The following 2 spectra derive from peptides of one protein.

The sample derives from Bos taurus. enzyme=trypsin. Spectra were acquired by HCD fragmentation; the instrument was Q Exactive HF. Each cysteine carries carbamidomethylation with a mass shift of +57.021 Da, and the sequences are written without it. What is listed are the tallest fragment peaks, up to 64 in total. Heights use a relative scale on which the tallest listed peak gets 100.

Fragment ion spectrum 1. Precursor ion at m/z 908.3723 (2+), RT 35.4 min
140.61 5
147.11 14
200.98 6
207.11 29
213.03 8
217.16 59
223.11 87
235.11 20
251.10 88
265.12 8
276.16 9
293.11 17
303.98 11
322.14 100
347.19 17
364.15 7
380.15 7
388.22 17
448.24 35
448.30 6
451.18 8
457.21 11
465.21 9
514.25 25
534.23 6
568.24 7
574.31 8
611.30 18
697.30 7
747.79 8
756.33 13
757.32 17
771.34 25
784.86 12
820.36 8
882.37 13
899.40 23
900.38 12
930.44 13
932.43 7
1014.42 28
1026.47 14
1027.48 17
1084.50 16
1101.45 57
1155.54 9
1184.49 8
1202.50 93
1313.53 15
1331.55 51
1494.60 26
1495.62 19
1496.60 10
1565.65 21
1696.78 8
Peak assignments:
y1 +K	147.11
y2 +E	276.16
y3 +A	347.19
y4 +T	448.24
y5 +Y	611.30
y6 +C	771.34
y7 +Q	899.40
y8 +D	1014.42
y9 +S	1101.45
y10 +T	1202.50
y11 +E	1331.55
y12 +Y	1494.60
y13 +A	1565.65
b2 +SY	251.10
b3 +A	322.14
y7-NH3	882.37
y10-H2O	1184.49
y11-H2O	1313.53
a2	223.11
int YA-CO	207.11
int YA	235.11
int YT	265.12
int YE	293.11
ID: SYAYETSDQCYTAEK
Assignment confidence: firm, 99%

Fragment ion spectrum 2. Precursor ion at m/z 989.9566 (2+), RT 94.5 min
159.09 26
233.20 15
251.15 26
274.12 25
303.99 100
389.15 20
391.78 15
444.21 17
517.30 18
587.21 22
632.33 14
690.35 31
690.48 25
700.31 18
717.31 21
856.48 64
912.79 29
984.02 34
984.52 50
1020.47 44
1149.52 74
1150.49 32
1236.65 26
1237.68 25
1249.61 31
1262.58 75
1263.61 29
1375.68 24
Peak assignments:
y4	517.30
y5 +D	632.33
y8 +CN[Deamidated]L	1020.47
y9 +E	1149.52
y10 +I	1262.58
y11 +L	1375.68
b2 +SW	274.12
b3 +D	389.15
b6 +TNL	717.31
b5-NH3	587.21
b6-NH3	700.31
int DTNL	444.21
Imm-W	159.09
ID: SWDTNLIECN[Deamidated]LDQELK
Assignment confidence: good, 95%

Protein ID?
Microtubule associated protein 1B (MAP1B, A0A3Q1MTY6).